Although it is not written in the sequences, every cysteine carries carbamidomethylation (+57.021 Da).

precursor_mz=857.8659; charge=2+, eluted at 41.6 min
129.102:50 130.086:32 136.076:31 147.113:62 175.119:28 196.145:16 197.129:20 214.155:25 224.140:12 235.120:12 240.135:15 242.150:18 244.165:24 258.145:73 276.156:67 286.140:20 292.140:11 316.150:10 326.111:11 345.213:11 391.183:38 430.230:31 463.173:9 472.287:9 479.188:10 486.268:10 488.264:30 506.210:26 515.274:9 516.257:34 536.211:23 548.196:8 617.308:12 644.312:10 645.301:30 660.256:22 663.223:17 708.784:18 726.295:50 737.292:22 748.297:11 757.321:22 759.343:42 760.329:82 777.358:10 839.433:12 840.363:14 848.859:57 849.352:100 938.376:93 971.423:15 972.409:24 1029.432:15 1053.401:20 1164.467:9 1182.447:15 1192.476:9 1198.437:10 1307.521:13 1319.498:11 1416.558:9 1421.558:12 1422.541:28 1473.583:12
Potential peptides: {"QLGPHEDPDGYDDEK": "99%"}
Mods: none
Calculated monoisotopic mass: 1713.7118 Da
Precursor error: +3.2 ppm
Backbone bonds with an ion: 11 of 14
Measured neutral mass: 1713.717 Da
Residues whose order the peaks leave open: Q1-L2, P8-D9, G10-Y11
Explained peaks: 129.102: y1-H2O+; 130.086: y1-NH3+; 136.076: imm(Y); 147.113: y1+; 214.155: a2+; 224.140: b2-H2O+; 235.120: int PH; 242.150: b2+; 258.145: y2-H2O+; 276.156: y2+; 292.140: int GPH; 391.183: y3+; 479.188: int PHED; 506.210: y4+; 515.274: b5-H2O+; 516.257: b5-NH3+; 548.196: int PDGYD; 644.312: b6-H2O+; 645.301: b6-NH3+; 660.256: y11++; 663.223: int PDGYDD; 708.784: y12++; 726.295: y6+; 737.292: y13++; 759.343: b7-H2O+; 760.329: b7-NH3+; 777.358: b7+; 848.859: precursor-H2O++; 849.352: precursor-NH3++; 938.376: y8+; 971.423: b9-H2O+; 972.409: b9-NH3+; 1029.432: b10-NH3+; 1053.401: y9+; 1182.447: y10+; 1307.521: b12-NH3+; 1319.498: y11+; 1416.558: y12+; 1421.558: b13-H2O+; 1422.541: b13-NH3+; 1473.583: y13+

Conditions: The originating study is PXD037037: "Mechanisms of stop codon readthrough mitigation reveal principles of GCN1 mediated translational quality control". The study's record names Caenorhabditis elegans and Homo sapiens. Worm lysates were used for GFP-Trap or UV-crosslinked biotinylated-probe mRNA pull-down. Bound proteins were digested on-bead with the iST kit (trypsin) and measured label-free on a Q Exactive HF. Proteins were digested with trypsin. How were the spectra acquired? On Q Exactive HF, using HCD.